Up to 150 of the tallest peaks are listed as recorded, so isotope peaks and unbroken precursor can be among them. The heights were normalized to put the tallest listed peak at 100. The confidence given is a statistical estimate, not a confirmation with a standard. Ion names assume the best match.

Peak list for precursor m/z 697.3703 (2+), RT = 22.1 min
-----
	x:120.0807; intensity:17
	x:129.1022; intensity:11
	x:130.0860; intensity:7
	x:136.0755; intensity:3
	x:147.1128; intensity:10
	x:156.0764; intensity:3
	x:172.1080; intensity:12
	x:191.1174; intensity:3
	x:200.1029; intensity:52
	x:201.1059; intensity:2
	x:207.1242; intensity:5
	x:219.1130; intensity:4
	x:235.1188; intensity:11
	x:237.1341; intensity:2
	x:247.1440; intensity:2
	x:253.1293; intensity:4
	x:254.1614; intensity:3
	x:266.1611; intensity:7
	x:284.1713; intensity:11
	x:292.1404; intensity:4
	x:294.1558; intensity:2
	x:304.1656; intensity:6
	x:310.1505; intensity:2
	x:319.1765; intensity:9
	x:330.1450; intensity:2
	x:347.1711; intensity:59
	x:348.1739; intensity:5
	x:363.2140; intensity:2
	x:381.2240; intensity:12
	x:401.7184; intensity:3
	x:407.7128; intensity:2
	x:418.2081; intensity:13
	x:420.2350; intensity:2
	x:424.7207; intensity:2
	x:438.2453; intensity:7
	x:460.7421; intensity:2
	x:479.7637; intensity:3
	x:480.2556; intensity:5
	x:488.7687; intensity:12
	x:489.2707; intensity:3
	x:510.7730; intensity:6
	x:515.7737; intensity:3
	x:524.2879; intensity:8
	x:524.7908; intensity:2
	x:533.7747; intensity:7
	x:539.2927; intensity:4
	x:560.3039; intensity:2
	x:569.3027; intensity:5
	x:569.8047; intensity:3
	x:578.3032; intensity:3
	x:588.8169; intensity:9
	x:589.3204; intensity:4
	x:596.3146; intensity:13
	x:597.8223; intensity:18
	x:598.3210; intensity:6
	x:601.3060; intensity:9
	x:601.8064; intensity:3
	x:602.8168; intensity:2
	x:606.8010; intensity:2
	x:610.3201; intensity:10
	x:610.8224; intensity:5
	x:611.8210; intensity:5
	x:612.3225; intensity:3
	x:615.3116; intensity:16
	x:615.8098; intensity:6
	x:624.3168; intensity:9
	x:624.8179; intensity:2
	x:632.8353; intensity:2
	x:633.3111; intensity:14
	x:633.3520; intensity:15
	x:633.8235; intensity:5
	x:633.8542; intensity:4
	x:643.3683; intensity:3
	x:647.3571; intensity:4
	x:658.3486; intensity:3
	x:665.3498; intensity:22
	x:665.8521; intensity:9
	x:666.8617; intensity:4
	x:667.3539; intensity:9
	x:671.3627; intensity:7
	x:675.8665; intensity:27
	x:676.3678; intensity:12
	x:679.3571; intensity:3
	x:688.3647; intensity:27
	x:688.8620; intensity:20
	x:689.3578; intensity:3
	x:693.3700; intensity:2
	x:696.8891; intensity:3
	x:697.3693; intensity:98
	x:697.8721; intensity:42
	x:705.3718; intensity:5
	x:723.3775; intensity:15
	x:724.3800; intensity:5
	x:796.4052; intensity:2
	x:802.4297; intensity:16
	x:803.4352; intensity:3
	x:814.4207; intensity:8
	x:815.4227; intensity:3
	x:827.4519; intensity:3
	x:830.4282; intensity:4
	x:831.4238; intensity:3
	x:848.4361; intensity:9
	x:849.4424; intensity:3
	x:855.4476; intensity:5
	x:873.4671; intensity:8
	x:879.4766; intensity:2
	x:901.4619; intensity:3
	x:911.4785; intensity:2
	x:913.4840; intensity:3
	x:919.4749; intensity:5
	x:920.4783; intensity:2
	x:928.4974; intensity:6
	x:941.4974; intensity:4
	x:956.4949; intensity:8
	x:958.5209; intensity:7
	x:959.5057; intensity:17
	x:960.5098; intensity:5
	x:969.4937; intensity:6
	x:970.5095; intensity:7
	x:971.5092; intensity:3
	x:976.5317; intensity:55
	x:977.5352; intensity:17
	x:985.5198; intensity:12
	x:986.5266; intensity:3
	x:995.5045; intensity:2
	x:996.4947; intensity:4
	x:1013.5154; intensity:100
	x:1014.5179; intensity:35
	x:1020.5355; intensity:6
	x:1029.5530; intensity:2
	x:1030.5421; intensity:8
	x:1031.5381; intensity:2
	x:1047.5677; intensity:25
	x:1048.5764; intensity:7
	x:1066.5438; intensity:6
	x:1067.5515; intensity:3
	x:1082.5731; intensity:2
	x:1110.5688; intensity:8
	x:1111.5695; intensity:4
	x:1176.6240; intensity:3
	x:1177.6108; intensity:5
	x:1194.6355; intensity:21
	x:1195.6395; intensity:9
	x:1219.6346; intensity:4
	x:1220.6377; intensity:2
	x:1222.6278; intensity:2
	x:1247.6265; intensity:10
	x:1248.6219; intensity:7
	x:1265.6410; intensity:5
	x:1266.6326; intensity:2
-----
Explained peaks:
mz,ion
120.0807,imm(F)
129.1022,y1-H2O
130.0860,y1-NH3
147.1128,y1
172.1080,a2
191.1174,internal FA-CO
200.1029,b2
201.1059,b2 isotope
207.1242,internal PH-CO
219.1130,internal FA
235.1188,internal PH
247.1440,internal VF
254.1614,internal PR
266.1611,y2-H2O
284.1713,y2
292.1404,internal GPH
319.1765,a3
347.1711,b3
348.1739,b3 isotope
363.2140,y3-H2O
381.2240,y3
418.2081,b4
420.2350,y4-H2O
438.2453,y4
479.7637,y9-H2O 2+
480.2556,y9-NH3 2+
488.7687,y9 2+
489.2707,y9 2+ isotope
515.7737,y10-NH3 2+
524.2879,y10 2+
524.7908,y10 2+ isotope
539.2927,y5
588.8169,y11-H2O 2+
589.3204,y11-H2O 2+ isotope
596.3146,internal PRPSTG
597.8223,y11 2+
598.3210,y11 2+ isotope
615.3116,b12-H2O 2+
615.8098,b12-H2O 2+ isotope
624.3168,b12 2+
624.8179,b12 2+ isotope
643.3683,a6
647.3571,y12 2+
671.3627,b6
688.3647,precursor-H2O 2+
688.8620,precursor-H2O 2+ isotope
689.3578,precursor-H2O 2+ 2nd isotope
697.3693,precursor 2+
697.8721,precursor 2+ isotope
705.3718,y7-H2O
723.3775,y7
724.3800,y7 isotope
827.4519,a8
855.4476,b8
879.4766,y8
928.4974,a9
956.4949,b9
958.5209,y9-H2O
959.5057,y9-NH3
960.5098,y9-NH3 isotope
976.5317,y9
977.5352,y9 isotope
985.5198,a10
986.5266,a10 isotope
995.5045,b10-H2O
996.4947,b10-NH3
1013.5154,b10
1014.5179,b10 isotope
1029.5530,y10-H2O
1030.5421,y10-NH3
1031.5381,y10-NH3 isotope
1047.5677,y10
1048.5764,y10 isotope
1082.5731,a11
1110.5688,b11
1111.5695,b11 isotope
1176.6240,y11-H2O
1177.6108,y11-NH3
1194.6355,y11
1195.6395,y11 isotope
1219.6346,a12
1220.6377,a12 isotope
1247.6265,b12
1248.6219,b12 isotope
Sequence: [Carbamyl]-GVFAPRPSTGPHK
P(correct): 99%
Modifications: carbamylation on the N-terminus
Calculated mass: 1392.7262 Da
Precursor mass error: -0.1 ppm
Backbone bonds with an ion: 11 of 12
Precursor neutral mass: 1392.726 Da
Order not shown by the fragments: P7-S8

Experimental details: The analysed material came from Homo sapiens. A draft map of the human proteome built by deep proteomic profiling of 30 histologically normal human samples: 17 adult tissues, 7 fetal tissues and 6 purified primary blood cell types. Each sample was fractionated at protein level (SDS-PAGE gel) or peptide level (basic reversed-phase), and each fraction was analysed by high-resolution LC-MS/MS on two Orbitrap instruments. Conditions of this sample: clinical group: histologically normal; time: adult; material: natural killer cells; extract: basic reversed-phase peptide fractionation; method: basic reversed-phase fractionation, LTQ Orbitrap Elite; fraction: 12. Acquired with HCD fragmentation.